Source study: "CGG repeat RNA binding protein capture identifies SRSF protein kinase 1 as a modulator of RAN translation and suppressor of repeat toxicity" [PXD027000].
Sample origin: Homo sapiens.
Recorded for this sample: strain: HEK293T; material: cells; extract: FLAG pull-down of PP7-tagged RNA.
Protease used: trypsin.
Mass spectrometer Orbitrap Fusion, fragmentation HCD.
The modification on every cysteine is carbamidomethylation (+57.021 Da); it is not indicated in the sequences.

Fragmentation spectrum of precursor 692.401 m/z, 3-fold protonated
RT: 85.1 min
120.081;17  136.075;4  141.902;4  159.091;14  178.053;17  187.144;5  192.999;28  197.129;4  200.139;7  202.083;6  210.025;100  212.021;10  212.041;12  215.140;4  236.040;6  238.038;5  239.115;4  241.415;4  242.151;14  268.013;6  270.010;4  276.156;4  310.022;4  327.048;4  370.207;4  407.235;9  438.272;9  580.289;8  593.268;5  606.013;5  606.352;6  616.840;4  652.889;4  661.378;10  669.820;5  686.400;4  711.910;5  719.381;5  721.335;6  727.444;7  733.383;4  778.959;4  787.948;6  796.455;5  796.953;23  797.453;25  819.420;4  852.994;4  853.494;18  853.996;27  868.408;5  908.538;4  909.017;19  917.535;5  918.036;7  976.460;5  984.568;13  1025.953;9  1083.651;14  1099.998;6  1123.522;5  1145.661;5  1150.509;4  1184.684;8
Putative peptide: GAIQLGITHTVGSLSTK(+4)PER(+6) (prob. 0.99)
PTMs: a SILAC label on K17 and a heavy SILAC label on R20
Formula: C83[13C]6H149[2H]4N27O29
Theoretical neutral mass: 2074.1780 Da
Bond coverage: 10 of 19
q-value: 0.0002
Annotation:
b3	242.151
b4	370.207
y3	407.235
y12^2	661.378
p-H2O^3	686.400
y13^2	711.910
y6	727.444
y15-H2O^2	787.948
y15^2	796.953
y15^2 13C	797.453
y16^2	853.494
y16^2 13C	853.996
y17-NH3^2	909.017
y17^2	917.535
y17^2 13C	918.036
y9	984.568
y10	1083.651
y11	1184.684